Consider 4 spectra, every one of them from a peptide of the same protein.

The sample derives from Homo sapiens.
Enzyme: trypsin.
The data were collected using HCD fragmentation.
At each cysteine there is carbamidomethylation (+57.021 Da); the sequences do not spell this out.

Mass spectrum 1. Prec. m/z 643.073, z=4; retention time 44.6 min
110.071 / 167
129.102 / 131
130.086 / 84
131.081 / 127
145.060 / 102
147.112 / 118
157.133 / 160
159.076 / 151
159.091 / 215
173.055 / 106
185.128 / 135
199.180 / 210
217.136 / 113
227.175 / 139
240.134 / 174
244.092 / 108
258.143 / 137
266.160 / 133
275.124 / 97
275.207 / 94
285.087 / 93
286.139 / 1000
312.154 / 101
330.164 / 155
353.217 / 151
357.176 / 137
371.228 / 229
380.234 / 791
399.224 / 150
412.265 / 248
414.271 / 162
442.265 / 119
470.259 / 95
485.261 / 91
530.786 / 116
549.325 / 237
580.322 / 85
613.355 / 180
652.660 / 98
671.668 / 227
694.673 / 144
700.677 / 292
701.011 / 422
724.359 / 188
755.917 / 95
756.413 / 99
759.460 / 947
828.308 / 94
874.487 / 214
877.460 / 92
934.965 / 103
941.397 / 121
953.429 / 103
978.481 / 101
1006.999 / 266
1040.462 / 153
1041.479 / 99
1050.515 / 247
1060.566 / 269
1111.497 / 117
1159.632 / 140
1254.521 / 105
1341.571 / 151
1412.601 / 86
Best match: GDLLASGSDDQHTIVWDPLHHKK [0.99]
Fragment matches:
m/z 147.112: y1
m/z 275.207: y2
m/z 412.265: y3
m/z 549.325: y4
m/z 759.460: y6
m/z 380.234: y6²⁺
m/z 874.487: y7
m/z 1060.566: y8
m/z 530.786: y8²⁺
m/z 1159.632: y9
m/z 580.322: y9²⁺
m/z 755.917: y12²⁺
m/z 877.460: y14²⁺
m/z 934.965: y15²⁺
m/z 978.481: y16²⁺
m/z 652.660: y16³⁺
m/z 1006.999: y17²⁺
m/z 671.668: y17³⁺
m/z 1050.515: y18²⁺
m/z 700.677: y18³⁺
m/z 724.359: y19³⁺
m/z 173.055: b2
m/z 286.139: b3
m/z 399.224: b4
m/z 470.259: b5
m/z 129.102: y1-H2O
m/z 130.086: y1-NH3
m/z 145.060: a2
m/z 258.143: a3
m/z 371.228: a4
m/z 442.265: a5
m/z 131.081: internal-AS-CO
m/z 157.133: internal-LA-CO
m/z 159.076: internal-AS
m/z 185.128: internal-LA
m/z 199.180: internal-LL-CO
m/z 227.175: internal-LL
m/z 244.092: internal-DQ
m/z 266.160: internal-HK
m/z 275.124: internal-HH
m/z 485.261: internal-PLHH
m/z 613.355: internal-PLHHK
m/z 110.071: immonium H
m/z 159.091: immonium W
m/z 701.011: y18³⁺ iso1
m/z 756.413: y12²⁺ iso1

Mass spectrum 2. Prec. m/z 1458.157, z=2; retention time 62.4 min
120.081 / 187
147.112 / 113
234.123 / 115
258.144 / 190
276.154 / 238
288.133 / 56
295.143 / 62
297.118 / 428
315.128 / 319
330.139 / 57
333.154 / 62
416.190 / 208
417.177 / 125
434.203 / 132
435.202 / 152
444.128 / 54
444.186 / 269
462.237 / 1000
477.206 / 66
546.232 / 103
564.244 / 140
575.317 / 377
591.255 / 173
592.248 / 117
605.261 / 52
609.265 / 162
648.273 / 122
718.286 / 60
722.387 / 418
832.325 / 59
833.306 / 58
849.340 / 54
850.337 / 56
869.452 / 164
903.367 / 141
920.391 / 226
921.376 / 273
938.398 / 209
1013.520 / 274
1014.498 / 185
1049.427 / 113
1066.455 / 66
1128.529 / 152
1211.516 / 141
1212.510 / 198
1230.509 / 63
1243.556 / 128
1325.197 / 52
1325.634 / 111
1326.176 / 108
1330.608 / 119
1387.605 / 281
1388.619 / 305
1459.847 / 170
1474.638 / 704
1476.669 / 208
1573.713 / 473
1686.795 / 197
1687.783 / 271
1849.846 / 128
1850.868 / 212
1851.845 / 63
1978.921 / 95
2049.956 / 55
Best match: EANFFGSNAQYIVSGSDDGSFFIWEK [0.99]
Fragment matches:
m/z 147.112: y1
m/z 276.154: y2
m/z 462.237: y3
m/z 575.317: y4
m/z 722.387: y5
m/z 869.452: y6
m/z 1128.529: y9
m/z 1243.556: y10
m/z 1387.605: y12
m/z 1474.638: y13
m/z 1573.713: y14
m/z 1686.795: y15
m/z 1849.846: y16
m/z 315.128: b3
m/z 609.265: b5
m/z 938.398: b9
m/z 1066.455: b10
m/z 258.144: y2-H2O
m/z 297.118: b3-H2O
m/z 444.186: b4-H2O
m/z 591.255: b5-H2O
m/z 648.273: b6-H2O
m/z 849.340: b8-H2O
m/z 850.337: b8-NH3
m/z 920.391: b9-H2O
m/z 921.376: b9-NH3
m/z 1049.427: b10-NH3
m/z 1211.516: b11-H2O
m/z 295.143: internal-FF
m/z 330.139: internal-GSNA
m/z 333.154: internal-ANF
m/z 477.206: internal-NAQY
m/z 120.081: immonium F
m/z 1212.510: b11-H2O iso1
m/z 1388.619: y12 iso1

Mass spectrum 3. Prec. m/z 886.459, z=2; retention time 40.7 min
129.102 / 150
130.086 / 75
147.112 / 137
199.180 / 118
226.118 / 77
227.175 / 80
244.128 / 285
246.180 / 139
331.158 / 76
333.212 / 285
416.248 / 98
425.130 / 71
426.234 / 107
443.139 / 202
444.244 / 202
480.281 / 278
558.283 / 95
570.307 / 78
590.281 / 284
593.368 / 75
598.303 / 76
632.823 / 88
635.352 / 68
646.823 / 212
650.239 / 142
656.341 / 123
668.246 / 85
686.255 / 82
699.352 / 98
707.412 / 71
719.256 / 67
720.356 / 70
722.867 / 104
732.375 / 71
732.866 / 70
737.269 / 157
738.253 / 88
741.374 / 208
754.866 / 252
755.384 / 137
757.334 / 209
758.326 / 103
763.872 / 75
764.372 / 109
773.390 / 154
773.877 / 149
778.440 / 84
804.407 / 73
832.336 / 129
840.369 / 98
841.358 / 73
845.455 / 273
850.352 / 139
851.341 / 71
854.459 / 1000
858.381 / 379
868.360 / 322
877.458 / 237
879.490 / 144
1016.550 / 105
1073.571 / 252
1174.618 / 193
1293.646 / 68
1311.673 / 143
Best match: LLSM[+15.9949]HTGHTANIFSVK [0.99]
Fragment matches:
m/z 147.112: y1
m/z 246.180: y2
m/z 333.212: y3
m/z 480.281: y4
m/z 593.368: y5
m/z 707.412: y6
m/z 778.440: y7
m/z 879.490: y8
m/z 1016.550: y9
m/z 1073.571: y10
m/z 1174.618: y11
m/z 1311.673: y12
m/z 656.341: y12²⁺
m/z 227.175: b2
m/z 598.303: b5
m/z 699.352: b6
m/z 590.281: b11²⁺
m/z 646.823: b12²⁺
m/z 720.356: b13²⁺
m/z 763.872: b14²⁺
m/z 129.102: y1-H2O
m/z 130.086: y1-NH3
m/z 764.372: y14-H2O²⁺
m/z 635.352: b6-CH4SO
m/z 754.866: b14-H2O²⁺
m/z 804.407: b15-H2O²⁺
m/z 199.180: a2
m/z 570.307: a5
m/z 854.459: precursor-CH4SO²⁺
m/z 877.458: precursor-H2O²⁺

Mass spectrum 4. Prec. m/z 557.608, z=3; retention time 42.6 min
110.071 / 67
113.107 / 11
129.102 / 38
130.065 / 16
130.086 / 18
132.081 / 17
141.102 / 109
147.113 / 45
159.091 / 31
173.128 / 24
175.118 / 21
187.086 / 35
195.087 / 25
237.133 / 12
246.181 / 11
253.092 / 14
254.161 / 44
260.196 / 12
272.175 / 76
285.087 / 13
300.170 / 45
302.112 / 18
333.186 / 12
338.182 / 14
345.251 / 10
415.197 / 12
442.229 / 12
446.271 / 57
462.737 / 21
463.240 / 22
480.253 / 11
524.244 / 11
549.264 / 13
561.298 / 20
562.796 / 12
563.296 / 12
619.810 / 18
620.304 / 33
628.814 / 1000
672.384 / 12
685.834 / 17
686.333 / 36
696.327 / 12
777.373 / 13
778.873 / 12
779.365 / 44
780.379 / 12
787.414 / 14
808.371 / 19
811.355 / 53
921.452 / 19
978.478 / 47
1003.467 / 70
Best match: LWN[+0.9840]PRPESEDLTGR [0.99]
Fragment matches:
m/z 175.118: y1
m/z 333.186: y3
m/z 446.271: y4
m/z 561.298: y5
m/z 777.373: y7
m/z 1003.467: y9
m/z 628.814: y11²⁺
m/z 686.333: y12²⁺
m/z 779.365: y13²⁺
m/z 300.170: b2
m/z 415.197: b3
m/z 619.810: y11-H2O²⁺
m/z 620.304: y11-NH3²⁺
m/z 272.175: a2
m/z 254.161: internal-PR
m/z 302.112: internal-WN[+0.9840]
m/z 480.253: internal-PRPE
m/z 696.327: internal-PRPESE
m/z 159.091: immonium W

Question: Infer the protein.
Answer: WD and tetratricopeptide repeats protein 1 (WDTC1, Q8N5D0).

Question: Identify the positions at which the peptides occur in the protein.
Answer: GDLLASGSDDQHTIVWDPLHHKK (59-81), LLSMHTGHTANIFSVK (82-97), EANFFGSNAQYIVSGSDDGSFFIWEK (542-567), LWNPRPESEDLTGR (606-619).

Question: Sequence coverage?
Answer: Coverage 12% (79/677 residues).